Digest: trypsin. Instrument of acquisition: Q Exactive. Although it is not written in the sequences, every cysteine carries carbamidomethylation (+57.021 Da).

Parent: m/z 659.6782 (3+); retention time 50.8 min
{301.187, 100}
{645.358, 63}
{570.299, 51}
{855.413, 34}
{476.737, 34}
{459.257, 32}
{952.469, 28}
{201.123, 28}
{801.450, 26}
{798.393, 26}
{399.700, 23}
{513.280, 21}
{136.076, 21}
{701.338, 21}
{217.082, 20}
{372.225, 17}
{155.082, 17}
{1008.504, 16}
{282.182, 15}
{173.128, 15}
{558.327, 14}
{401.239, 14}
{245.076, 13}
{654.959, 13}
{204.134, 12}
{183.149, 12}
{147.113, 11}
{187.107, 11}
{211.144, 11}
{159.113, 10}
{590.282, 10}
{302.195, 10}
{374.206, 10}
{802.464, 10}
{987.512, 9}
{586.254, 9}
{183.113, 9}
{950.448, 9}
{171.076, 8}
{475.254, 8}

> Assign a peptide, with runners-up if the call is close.
VTVTPIYTDGEGVSVSAPGK
Conf.: 99%

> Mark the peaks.
immonium Y	136.076
y1	147.113
internal PG	155.082
a2	173.128
b2-H2O	183.113
internal PI-CO	183.149
y2-NH3	187.107
b2	201.123
y2	204.134
internal PI	211.144
internal TD	217.082
b3-H2O	282.182
y3	301.187
y4	372.225
internal PIY	374.206
b4	401.239
y5	459.257
internal TPIY	475.254
y6	558.327
internal PIYTD	590.282
y7	645.358
y9	801.450
y11	987.512

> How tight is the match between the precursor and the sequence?
The computed m/z is 659.6774; the error is therefore +1.3 ppm.